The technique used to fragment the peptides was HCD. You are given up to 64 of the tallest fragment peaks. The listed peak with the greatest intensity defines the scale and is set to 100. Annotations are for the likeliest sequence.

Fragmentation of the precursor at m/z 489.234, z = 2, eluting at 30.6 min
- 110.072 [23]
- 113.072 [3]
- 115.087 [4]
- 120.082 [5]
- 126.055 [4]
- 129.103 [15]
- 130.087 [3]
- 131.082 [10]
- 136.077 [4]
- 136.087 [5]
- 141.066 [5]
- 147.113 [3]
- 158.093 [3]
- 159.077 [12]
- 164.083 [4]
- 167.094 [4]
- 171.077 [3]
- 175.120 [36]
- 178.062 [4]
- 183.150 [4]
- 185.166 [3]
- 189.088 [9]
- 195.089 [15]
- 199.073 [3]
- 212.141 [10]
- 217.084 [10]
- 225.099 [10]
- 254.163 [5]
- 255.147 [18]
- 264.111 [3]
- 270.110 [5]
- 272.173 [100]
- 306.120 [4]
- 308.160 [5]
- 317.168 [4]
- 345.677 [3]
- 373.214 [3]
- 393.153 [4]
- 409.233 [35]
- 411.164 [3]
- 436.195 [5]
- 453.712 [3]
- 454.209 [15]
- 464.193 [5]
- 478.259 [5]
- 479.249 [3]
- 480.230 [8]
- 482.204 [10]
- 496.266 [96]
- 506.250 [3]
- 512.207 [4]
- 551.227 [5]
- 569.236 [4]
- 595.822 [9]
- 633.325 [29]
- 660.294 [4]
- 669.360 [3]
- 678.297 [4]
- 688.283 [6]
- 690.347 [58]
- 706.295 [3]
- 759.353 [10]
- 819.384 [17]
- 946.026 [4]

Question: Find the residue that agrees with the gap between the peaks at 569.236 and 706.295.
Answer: The difference is 137.059, which corresponds to histidine (H), residue mass 137.059.

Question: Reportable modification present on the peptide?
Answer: No.

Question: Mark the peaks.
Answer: 175.120 = y1, 272.173 = y2, 409.233 = y3, 496.266 = y4, 633.325 = y5, 317.168 = y5++, 690.347 = y6, 345.677 = y6++, 819.384 = y7, 453.712 = y8++, 159.077 = b2, 482.204 = b5, 569.236 = b6, 706.295 = b7, 158.093 = y1-NH3, 254.163 = y2-H2O, 255.147 = y2-NH3, 478.259 = y4-H2O, 308.160 = y5-H2O++, 141.066 = b2-H2O, 270.110 = b3-H2O, 464.193 = b5-H2O, 551.227 = b6-H2O, 688.283 = b7-H2O, 131.082 = a2, 454.209 = a5, 678.297 = a7, 480.230 = precursor-H2O++, 167.094 = int(GH-CO), 189.088 = int(SE-CO), 195.089 = int(GH), 199.073 = int(SE-H2O), 217.084 = int(SE), 225.099 = int(HS), 411.164 = int(SEGH), 110.072 = immonium H

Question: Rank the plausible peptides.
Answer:
1. ASEGHSHPR: 99%

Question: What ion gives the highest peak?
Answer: It is y2 at m/z 272.173: the last 2 residues (PR), charge 1+.

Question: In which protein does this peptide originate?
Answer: Protein lin-7 homolog A (LIN7A, O14910), residues 99 to 107 (not unique: other genes encoding it, 1).

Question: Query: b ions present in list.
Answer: b2, b5, b6 and b7.